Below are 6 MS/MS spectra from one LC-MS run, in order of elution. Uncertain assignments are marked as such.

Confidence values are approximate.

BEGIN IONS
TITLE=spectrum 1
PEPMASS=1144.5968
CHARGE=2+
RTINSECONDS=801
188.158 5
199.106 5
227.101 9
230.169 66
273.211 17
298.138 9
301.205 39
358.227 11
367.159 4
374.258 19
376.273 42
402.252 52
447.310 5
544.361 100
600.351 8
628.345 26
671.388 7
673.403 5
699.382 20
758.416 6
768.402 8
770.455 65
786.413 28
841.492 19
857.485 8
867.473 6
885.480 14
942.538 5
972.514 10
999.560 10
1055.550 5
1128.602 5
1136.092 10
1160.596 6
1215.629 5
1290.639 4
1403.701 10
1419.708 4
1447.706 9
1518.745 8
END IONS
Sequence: [TMT6plex]-ATPEASVSTSEGTAPEPAK[TMT6plex] (99%)
Fragment annotation: int(TP) 199.106 | int(PE) 227.101 | intact tag 230.169 | a_1 273.211 | int(PEA) 298.138 | b_1 301.205 | a_2 374.258 | y_1 376.273 | b_2 402.252 | y_2 447.310 | y_3 544.361 | a_4 600.351 | b_4 628.345 | a_5 671.388 | y_4 673.403 | b_5 699.382 | a_6 758.416 | b_6-H2O 768.402 | y_5 770.455 | b_6 786.413 | y_6 841.492 | a_7 857.485 | b_7-H2O 867.473 | b_7 885.480 | y_7 942.538 | b_8 972.514 | y_8 999.560 | b_9-H2O 1055.550 | y_9 1128.602 | precursor-NH3++ 1136.092 | b_10 1160.596 | y_10 1215.629 | y_12 1403.701 | a_13 1419.708 | b_13 1447.706 | b_14 1518.745

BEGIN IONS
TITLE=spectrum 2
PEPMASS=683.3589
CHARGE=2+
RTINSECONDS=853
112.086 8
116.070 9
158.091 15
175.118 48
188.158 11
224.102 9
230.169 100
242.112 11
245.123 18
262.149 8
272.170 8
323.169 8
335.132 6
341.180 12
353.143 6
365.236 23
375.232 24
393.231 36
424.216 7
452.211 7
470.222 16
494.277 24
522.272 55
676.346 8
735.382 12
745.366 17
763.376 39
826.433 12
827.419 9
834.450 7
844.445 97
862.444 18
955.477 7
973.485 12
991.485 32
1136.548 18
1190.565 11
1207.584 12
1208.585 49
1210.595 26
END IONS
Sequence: [TMT6plex]-YEPGSVELSR (99%)
Fragment annotation: imm R-NH3 112.086 | y_1-NH3 158.091 | y_1 175.118 | int(PGS-H2O) 224.102 | intact tag 230.169 | int(PGS) 242.112 | y_2-NH3 245.123 | y_2 262.149 | int(PGSV) 341.180 | a_1 365.236 | y_3 375.232 | b_1 393.231 | int(PGSVE) 470.222 | a_2 494.277 | b_2 522.272 | b_4 676.346 | a_5 735.382 | b_5-H2O 745.366 | b_5 763.376 | y_8-H2O 826.433 | y_8-NH3 827.419 | a_6 834.450 | y_8 844.445 | b_6 862.444 | y_9-H2O 955.477 | y_9 973.485 | b_7 991.485

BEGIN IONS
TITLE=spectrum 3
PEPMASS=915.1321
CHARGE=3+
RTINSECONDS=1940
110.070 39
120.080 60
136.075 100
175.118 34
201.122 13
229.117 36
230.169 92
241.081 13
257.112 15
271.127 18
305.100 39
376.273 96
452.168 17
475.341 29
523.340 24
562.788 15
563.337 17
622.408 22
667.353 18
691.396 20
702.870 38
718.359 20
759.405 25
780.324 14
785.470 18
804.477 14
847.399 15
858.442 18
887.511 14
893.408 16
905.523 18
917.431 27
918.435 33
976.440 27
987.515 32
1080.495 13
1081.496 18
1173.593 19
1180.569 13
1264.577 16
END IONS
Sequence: [TMT6plex]-GLYQLTINSVTTDDDAEYAVVAR (60%)
Fragment annotation: imm Y 136.075 | y_1 175.118 | intact tag 230.169 | b_3 563.337 | b_4 691.396 | b_5 804.477 | b_6-H2O 887.511 | b_6 905.523

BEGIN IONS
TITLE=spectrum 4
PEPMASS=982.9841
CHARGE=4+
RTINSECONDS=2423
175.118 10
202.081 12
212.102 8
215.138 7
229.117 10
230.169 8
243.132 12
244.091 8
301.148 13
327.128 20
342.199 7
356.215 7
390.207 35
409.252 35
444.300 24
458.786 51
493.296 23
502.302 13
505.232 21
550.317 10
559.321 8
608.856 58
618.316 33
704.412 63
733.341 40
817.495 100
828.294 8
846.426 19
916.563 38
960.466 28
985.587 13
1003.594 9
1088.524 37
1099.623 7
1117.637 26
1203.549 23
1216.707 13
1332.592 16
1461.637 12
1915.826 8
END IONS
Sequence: [TMT6plex]-TLPYLVSNVIELLDVDPNDQEEDGANIDLDSQR (99%)
Fragment annotation: y_1 175.118 | int(SN) 202.081 | int(PN) 212.102 | int(IE-CO) 215.138 | int(LD) 229.117 | intact tag 230.169 | int(IE) 243.132 | int(DQ) 244.091 | y_5-NH3++ 301.148 | int(DPN) 327.128 | int(VIE) 342.199 | int(IEL) 356.215 | y_3 390.207 | b_2 444.300 | y_4 505.232 | y_5 618.316 | b_4 704.412 | y_6 733.341 | b_5 817.495 | y_7 846.426 | b_6 916.563 | y_8 960.466 | b_7-H2O 985.587 | b_7 1003.594 | y_10 1088.524 | b_8-H2O 1099.623 | b_8 1117.637 | y_11 1203.549 | b_9 1216.707 | y_12 1332.592 | y_13 1461.637 | y_17 1915.826

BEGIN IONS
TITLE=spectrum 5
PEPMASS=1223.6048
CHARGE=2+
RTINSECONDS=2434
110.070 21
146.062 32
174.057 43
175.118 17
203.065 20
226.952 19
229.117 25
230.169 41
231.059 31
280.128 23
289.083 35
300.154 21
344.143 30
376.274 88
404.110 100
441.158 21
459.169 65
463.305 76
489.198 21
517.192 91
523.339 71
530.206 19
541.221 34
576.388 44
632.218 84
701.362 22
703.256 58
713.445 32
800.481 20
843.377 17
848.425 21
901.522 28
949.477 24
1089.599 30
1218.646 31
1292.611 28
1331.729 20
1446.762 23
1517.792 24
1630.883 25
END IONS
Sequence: [Acetyl]-MDDLDALLADLESTTSHISK[TMT6plex] (99%)
Fragment annotation: imm H 110.070 | a_1 146.062 | b_1 174.057 | int(DD-CO) 203.065 | int(DL) 229.117 | intact tag 230.169 | int(DD) 231.059 | b_2 289.083 | int(LDA) 300.154 | int(DDL) 344.143 | y_1 376.274 | b_3 404.110 | int(DDLD) 459.169 | y_2 463.305 | a_4 489.198 | b_4 517.192 | y_3 576.388 | b_5 632.218 | b_6 703.256 | y_4 713.445 | y_5 800.481 | y_6 901.522 | y_8 1089.599 | y_9 1218.646 | y_10 1331.729 | y_11 1446.762 | y_12 1517.792 | y_13 1630.883

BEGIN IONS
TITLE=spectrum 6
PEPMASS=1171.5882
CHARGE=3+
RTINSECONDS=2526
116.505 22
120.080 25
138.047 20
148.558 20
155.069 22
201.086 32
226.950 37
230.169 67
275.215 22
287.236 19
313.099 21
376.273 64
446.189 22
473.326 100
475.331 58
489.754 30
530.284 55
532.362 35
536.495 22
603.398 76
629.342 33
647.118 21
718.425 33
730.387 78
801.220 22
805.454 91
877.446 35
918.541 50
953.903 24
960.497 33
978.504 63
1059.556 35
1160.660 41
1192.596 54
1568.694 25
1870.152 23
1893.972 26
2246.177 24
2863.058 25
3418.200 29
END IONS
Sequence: [TMT6plex]-AGEAATFTVDC[Carbamidomethyl]SEAGEAELTIEILSDAGVK[TMT6plex] (90%)
Fragment annotation: imm F 120.080 | int(EA) 201.086 | intact tag 230.169 | y_1 376.273 | y_3 532.362 | y_4 603.398 | b_5 629.342 | y_5 718.425 | b_6 730.387 | y_6 805.454 | b_7 877.446 | y_7 918.541 | b_8-H2O 960.497 | b_8 978.504 | b_9-H2O 1059.556 | y_9 1160.660 | b_10 1192.596 | b_13 1568.694

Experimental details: Cleavage enzyme: trypsin. Dissociation method: HCD.